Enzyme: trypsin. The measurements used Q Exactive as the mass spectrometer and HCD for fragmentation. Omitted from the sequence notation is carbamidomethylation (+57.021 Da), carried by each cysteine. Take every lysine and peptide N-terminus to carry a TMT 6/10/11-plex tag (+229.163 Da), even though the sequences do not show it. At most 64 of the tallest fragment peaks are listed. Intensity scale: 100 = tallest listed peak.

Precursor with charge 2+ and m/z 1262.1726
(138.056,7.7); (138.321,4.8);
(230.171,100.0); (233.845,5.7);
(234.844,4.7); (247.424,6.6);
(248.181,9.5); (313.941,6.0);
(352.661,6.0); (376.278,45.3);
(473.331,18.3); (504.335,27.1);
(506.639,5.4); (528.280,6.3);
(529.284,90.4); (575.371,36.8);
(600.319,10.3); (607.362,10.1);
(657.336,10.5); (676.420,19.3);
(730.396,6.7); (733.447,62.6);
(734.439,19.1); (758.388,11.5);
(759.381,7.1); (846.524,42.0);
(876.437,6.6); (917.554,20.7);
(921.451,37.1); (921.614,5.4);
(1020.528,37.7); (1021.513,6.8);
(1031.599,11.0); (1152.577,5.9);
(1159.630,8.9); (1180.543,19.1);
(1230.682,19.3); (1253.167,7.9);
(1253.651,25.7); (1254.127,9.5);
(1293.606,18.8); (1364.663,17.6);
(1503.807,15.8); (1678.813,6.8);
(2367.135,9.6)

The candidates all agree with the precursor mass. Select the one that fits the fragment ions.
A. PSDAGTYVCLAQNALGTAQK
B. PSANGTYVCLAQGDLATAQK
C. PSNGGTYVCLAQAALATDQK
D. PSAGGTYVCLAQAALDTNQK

PSDAGTYVCLAQNALGTAQK (A). Series b and y, matched ions: 18 for A, 4 for B, 2 for C and 2 for D.

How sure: 0.99
Fragment matches: cleaved tag = 230.171, y1 = 376.278, y2 = 504.335, b3 = 529.284, y3 = 575.371, b4 = 600.319, b5 = 657.336, y4 = 676.420, a6 = 730.396, y5 = 733.447, b6 = 758.388, y6 = 846.524, y7 = 917.554, b7 = 921.451, b8 = 1020.528, y8 = 1031.599, b9 = 1180.543, y10 = 1230.682, precursor-H2O++ = 1253.167, precursor-NH3++ = 1253.651, b11 = 1364.663, y12 = 1503.807